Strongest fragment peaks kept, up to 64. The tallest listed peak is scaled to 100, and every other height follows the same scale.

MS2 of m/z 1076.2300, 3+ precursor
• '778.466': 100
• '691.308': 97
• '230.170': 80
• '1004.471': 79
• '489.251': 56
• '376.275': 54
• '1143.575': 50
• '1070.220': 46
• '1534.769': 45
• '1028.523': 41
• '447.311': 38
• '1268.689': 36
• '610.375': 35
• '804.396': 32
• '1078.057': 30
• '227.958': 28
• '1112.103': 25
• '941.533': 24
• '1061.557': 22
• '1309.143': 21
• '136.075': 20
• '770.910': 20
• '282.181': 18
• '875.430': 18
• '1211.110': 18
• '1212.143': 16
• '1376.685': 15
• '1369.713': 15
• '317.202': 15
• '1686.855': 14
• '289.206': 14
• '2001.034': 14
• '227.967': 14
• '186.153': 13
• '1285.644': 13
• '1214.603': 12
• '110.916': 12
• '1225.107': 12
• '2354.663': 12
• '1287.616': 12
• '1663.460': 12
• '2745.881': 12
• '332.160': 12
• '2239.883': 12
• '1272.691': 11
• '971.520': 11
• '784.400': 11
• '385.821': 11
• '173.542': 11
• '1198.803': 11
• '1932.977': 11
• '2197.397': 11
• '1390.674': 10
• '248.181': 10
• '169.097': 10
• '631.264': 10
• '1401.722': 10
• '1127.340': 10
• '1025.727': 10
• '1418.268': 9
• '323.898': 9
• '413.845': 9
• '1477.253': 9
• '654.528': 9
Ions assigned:
imm. Y: 136.075
int PA: 169.097
whole tag: 230.170
int PIA: 282.181
a1: 289.206
b1: 317.202
int TVM: 332.160
y1: 376.275
y2: 447.311
b3: 489.251
y3: 610.375
b5: 691.308
b13++: 770.910
y5: 778.466
b6: 804.396
b7: 875.430
y6: 941.533
y15++: 971.520
b8: 1004.471
b18++: 1028.523
p-H2O+++: 1070.220
b19++: 1078.057
y18++: 1112.103
b20++: 1143.575
y20++: 1212.143
b10: 1214.603
b21++: 1225.107
y21++: 1268.689
y9: 1272.691
b11: 1285.644
b23++: 1309.143
y23++: 1369.713
b24++: 1390.674
y10: 1401.722
y13: 1686.855
Possible identities:
1. (tmt)-SGDSDLAEPIAVRPTSETVMYPAYAK(tmt) (confidence 99%)
Modifications: a TMT 6/10/11-plex tag on the N-terminus and a TMT 6/10/11-plex tag on K26 | Chemical formula: C137[13C]8H230N32[15N]2O46S | Monoisotopic mass: 3225.6633 Da | Error: +1.5 ppm | Explained intensity: 74% | Observed mass: 3225.668 Da | Residues the ladder does not order: G2-D3, S4-D5, P9-I10, V12-R13, P14-S16, P22-A23

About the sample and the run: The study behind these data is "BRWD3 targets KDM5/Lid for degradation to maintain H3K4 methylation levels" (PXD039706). Species of origin: Drosophila melanogaster. Recorded for this sample: material: embryos; time: 18-24 h after egg laying; extract: anti-HA immunoprecipitation; mixed conditions: BRWD3-HA IP and Oregon-R control IP, 3 replicates each. Proteins were digested with trypsin. These are HCD spectra acquired on Orbitrap Fusion.